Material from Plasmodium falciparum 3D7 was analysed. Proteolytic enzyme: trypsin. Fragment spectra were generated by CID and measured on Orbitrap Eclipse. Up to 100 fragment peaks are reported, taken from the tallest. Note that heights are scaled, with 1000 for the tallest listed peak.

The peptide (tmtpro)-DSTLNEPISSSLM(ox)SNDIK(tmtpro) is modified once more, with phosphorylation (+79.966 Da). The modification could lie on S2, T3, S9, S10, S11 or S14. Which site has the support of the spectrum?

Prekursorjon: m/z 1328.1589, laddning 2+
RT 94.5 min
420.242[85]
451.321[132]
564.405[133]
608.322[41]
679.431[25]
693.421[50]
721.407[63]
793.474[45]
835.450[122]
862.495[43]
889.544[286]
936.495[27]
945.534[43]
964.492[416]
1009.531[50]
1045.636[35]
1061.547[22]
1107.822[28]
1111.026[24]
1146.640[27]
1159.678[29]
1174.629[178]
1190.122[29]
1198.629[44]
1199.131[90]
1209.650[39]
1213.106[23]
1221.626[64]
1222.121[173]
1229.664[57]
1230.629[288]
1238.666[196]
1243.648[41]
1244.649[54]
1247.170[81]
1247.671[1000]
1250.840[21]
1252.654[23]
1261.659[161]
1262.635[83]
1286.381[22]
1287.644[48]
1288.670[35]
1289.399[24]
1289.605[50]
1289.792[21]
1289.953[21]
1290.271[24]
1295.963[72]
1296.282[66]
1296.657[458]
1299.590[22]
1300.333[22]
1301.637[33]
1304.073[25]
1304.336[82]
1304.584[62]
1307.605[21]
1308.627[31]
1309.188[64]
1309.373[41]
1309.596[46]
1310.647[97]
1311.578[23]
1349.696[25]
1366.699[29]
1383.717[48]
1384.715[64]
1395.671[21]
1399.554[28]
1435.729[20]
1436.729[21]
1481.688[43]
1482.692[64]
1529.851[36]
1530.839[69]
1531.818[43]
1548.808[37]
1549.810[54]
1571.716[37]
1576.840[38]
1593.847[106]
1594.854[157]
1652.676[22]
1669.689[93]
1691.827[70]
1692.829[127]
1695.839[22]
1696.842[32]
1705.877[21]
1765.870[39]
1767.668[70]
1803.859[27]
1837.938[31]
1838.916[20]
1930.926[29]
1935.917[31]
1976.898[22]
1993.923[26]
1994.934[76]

Modification at S14 explains b11 at 1435.729, b12 at 1548.808 and b13 at 1695.839; modification at S11 does not. Take b11 at 1435.729, b12 at 1548.808 and b13 at 1695.839: this evidence fits S14 and not S10. It is S14, and not S9, that fits b9 at 1261.659, b12 at 1548.808 and b13 at 1695.839. The site of modification is S14; the peptide is (tmtpro)-DSTLNEPISSSLM(ox)S(ph)NDIK(tmtpro).

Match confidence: high
Explained peaks:
451.321: y1
564.405: y2
679.431: y3
793.474: y4
1481.688: y10
1691.827: y12
420.242: b1
608.322: b3
721.407: b4
835.450: b5
964.492: b6
1061.547: b7
1174.629: b8
1261.659: b9
1435.729: b11
1548.808: b12
1695.839: b13
1976.898: b15
862.495: y5-H3PO4
1009.531: y6-H3PO4
1209.650: y8-H3PO4
1289.605: y8-H2O
1383.717: y10-H3PO4
1593.847: y12-H3PO4
1243.648: b9-H2O
1993.923: b16-H3PO4
936.495: a6
1146.640: a8
1244.649: b9-H2O isotope
1384.715: y10-H3PO4 isotope
1436.729: b11 isotope
1482.692: y10 isotope
1549.810: b12 isotope
1594.854: y12-H3PO4 isotope
1692.829: y12 isotope
1696.842: b13 isotope